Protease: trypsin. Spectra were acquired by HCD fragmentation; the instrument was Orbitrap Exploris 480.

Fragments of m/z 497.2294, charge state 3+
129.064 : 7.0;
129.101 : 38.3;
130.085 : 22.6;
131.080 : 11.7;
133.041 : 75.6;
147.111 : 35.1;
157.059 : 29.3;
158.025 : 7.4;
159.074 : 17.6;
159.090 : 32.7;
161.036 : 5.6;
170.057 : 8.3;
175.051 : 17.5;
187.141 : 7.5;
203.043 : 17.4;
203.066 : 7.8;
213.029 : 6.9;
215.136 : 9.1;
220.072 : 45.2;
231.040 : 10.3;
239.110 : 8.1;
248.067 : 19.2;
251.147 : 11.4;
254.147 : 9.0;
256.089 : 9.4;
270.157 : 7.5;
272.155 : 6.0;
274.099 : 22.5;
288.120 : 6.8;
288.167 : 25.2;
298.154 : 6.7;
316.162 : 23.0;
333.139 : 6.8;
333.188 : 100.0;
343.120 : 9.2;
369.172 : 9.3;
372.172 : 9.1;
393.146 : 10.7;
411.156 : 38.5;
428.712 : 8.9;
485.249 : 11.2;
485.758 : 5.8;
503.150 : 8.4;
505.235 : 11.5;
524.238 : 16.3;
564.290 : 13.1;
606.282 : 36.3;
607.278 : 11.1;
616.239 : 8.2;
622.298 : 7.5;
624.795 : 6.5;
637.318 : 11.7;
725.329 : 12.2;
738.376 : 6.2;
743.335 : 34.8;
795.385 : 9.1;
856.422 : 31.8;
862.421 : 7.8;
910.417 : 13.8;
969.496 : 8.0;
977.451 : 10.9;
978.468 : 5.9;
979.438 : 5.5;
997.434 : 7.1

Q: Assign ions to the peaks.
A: y1 = 147.111 | y2 = 333.188 | y4 = 505.235 | y5 = 606.282 | y6 = 743.335 | y6^2 = 372.172 | y7 = 856.422 | y7^2 = 428.712 | y8 = 969.496 | y8^2 = 485.249 | y10^2 = 564.290 | b2 = 248.067 | y1-H2O = 129.101 | y1-NH3 = 130.085 | y2-NH3 = 316.162 | y6-H2O = 725.329 | b5-H2O = 503.150 | b6-H2O = 616.239 | a1 = 133.041 | a2 = 220.072 | internal GT-CO = 131.080 | internal GT = 159.074 | internal TI-CO = 187.141 | internal TI = 215.136 | internal HT = 239.110 | internal LH = 251.147 | internal GTI-H2O = 254.147 | internal DGT-H2O = 256.089 | internal GTI = 272.155 | internal DGT = 274.099 | internal HTGD = 411.156 | Imm-W = 159.090

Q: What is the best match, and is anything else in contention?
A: C(cam)SDGTILHTGDWK (99%)